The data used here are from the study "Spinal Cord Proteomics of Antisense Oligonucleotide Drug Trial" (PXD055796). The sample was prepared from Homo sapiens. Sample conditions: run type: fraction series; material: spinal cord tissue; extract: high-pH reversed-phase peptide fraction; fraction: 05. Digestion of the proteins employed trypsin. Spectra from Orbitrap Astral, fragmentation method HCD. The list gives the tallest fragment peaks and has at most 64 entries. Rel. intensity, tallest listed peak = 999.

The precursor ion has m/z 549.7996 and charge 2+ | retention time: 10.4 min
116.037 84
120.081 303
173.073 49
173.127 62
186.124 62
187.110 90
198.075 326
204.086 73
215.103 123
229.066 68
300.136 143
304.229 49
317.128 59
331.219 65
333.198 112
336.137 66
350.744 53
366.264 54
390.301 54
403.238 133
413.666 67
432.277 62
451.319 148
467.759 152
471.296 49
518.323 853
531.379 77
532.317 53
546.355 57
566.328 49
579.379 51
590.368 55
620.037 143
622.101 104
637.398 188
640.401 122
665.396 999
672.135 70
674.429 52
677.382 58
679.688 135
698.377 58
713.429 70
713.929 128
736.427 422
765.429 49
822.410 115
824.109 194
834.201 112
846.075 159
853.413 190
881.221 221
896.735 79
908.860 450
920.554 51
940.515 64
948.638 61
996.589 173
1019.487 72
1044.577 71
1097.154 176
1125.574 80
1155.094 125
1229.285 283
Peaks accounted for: 518.323 b2+ +(tmtpro)-VN, 665.396 b3+ +F, 736.427 b4+ +A, 215.103 y2-NH3+, 637.398 a3+, 317.128 internal AMN, 120.081 F immonium
Leading candidate: (tmtpro)-VNFAMNV
How sure: 0.60
Neutral mass: 1097.585 Da